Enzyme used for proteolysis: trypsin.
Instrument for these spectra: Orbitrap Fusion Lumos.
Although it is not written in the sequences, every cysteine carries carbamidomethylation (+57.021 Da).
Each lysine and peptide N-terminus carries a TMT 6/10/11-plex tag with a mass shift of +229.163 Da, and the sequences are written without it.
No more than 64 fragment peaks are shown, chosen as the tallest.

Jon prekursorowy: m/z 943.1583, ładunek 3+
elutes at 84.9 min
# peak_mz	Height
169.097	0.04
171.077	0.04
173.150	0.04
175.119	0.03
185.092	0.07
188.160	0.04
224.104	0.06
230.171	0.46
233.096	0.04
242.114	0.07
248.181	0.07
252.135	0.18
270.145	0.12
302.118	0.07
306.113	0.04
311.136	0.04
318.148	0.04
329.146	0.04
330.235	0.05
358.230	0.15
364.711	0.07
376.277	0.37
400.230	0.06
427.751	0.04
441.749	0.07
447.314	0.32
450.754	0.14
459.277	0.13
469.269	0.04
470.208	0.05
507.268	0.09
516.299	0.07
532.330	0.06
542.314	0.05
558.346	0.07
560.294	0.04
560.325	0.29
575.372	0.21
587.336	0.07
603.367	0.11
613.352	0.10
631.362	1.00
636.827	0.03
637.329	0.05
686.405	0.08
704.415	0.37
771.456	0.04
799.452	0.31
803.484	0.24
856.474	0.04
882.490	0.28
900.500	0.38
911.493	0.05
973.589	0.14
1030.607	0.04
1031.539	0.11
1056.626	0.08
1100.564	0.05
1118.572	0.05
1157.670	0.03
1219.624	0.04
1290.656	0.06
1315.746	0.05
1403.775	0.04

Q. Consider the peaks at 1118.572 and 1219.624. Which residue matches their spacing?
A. Observed 101.052, residue mass 101.048, matched to threonine (T).

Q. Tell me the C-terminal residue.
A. Lysine, i.e. K.

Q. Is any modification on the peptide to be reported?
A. Yes. Mods: oxidation on M17.

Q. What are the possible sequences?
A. QTTAPATMSTAASGTTM[+15.9949]GLVEQAK - 99%

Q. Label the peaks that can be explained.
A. b4 (631.362), tag ion (230.171), b7 (900.500), y1 (376.277), y4 (704.415), y2 (447.314), b6 (799.452), b3 (560.325), b7-H2O (882.490), y5 (803.484), y3 (575.372), int TAP-H2O (252.135), b1 (358.230), y7 (973.589), b2 (459.277), int TAP (270.145), a4 (603.367), b8 (1031.539), b4-H2O (613.352), y4-H2O (686.405), y8-CH4SO (1056.626), y3-NH3 (558.346), b11 (1290.656), a3 (532.330), b9 (1118.572), b3-H2O (542.314), b9-H2O (1100.564), y11-CH4SO (1315.746), a1 (330.235), int AP (169.097), int M[+15.9949]GL (318.148), a6 (771.456), int TM[+15.9949]G (306.113), int TM (233.096), int EQA-H2O (311.136), int EQA (329.146), b10 (1219.624), y9-CH4SO (1157.670)

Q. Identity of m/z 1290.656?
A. The ion observed at m/z 1290.656 is b11. It represents the first 11 residues (QTTAPATMSTA), charge 1+.

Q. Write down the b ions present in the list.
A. b1, b2, b3, b4, b6, b7, b8, b9, b10 and b11.

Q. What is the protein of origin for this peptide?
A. Calcium/calmodulin-dependent protein kinase type II subunit beta (Camk2b, P28652), residues 319 to 342.

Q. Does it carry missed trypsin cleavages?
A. No site was missed.